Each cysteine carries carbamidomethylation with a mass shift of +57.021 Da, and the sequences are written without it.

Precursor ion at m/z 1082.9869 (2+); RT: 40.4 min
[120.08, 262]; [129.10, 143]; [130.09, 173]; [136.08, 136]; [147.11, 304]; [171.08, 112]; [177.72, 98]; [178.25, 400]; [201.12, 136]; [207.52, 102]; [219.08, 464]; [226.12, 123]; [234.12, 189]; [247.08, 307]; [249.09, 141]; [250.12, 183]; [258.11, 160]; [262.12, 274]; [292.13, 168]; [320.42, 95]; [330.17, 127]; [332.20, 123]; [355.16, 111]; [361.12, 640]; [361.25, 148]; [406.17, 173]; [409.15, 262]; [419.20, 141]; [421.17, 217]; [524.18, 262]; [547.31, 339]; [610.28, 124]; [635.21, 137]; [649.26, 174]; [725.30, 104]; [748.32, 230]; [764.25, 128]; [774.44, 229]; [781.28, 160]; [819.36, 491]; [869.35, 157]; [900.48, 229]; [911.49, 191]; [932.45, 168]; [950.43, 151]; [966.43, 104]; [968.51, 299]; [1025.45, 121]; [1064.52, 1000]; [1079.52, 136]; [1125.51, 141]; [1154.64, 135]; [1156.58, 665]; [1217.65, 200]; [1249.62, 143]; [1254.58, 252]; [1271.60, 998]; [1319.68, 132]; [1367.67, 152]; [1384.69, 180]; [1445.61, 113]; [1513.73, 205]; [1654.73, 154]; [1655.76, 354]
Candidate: DMNYQEIN[Deamidated]GMGHNLGETLK
ID confidence: 99%
Theoretical neutral mass: 2163.9565 Da | Share of listed intensity explained: 51% | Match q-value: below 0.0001 | Stretches of unproven order: D1-M2, G9-M10, N13-L14, G15-E16, T17-L18
Labelled peaks: 129.10 -> y1-H2O; 130.09 -> y1-NH3; 136.08 -> immonium Y; 147.11 -> y1; 219.08 -> a2; 247.08 -> b2; 258.11 -> internal QE; 292.13 -> internal YQ; 361.12 -> b3; 361.25 -> y3; 406.17 -> internal NYQ; 409.15 -> internal MNY; 421.17 -> internal YQE; 524.18 -> b4; 547.31 -> y5; 635.21 -> b5-NH3; 764.25 -> b6-NH3; 774.44 -> y7; 781.28 -> b6; 911.49 -> y8; 968.51 -> y9; 1156.58 -> y11; 1254.58 -> y12-NH3; 1271.60 -> y12; 1367.67 -> y13-NH3; 1384.69 -> y13; 1513.73 -> y14

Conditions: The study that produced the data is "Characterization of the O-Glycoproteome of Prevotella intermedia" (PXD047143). The sample under study is from Prevotella intermedia ATCC 25611 = DSM 20706. Prevotella intermedia was fractionated into membrane, soluble, detergent-extracted inner membrane and outer membrane vesicle samples to characterise its O-glycoproteome. Some membrane and vesicle samples were partially deglycosylated with trifluoromethanesulfonic acid. Proteins were separated by SDS-PAGE into 12 gel segments, digested and analysed by LC-MS/MS. Recorded for this sample: strain: ATCC 25611. Digestion enzyme: trypsin. The measurements were made on Orbitrap Fusion Lumos.